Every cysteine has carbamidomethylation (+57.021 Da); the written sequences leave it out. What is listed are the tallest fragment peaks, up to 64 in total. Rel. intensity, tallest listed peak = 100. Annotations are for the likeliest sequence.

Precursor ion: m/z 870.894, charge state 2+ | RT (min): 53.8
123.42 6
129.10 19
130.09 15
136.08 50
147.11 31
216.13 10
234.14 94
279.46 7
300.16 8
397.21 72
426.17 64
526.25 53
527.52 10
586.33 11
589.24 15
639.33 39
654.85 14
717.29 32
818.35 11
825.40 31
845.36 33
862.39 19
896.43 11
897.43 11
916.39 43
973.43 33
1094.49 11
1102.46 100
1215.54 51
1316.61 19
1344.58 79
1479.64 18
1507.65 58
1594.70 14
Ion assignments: 129.10 = y1-H2O; 130.09 = y1-NH3; 136.08 = imm. Y; 147.11 = y1; 216.13 = y2-H2O; 234.14 = y2; 300.16 = internal GEI; 397.21 = y3; 426.17 = b4; 526.25 = y4; 589.24 = b5; 639.33 = y5; 717.29 = b6; 825.40 = y7; 845.36 = b7; 862.39 = parent-NH3++; 896.43 = y8; 897.43 = y8 isotope; 916.39 = b8; 1102.46 = b10; 1215.54 = b11; 1344.58 = b12; 1507.65 = b13
Top candidate: RN(-17.03)GDYQQAGEIEYSK (prob. 0.70)

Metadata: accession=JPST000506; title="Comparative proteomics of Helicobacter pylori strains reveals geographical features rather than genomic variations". Conditions of this sample: organism: Helicobacter pylori. Peptides were produced with trypsin as the protease.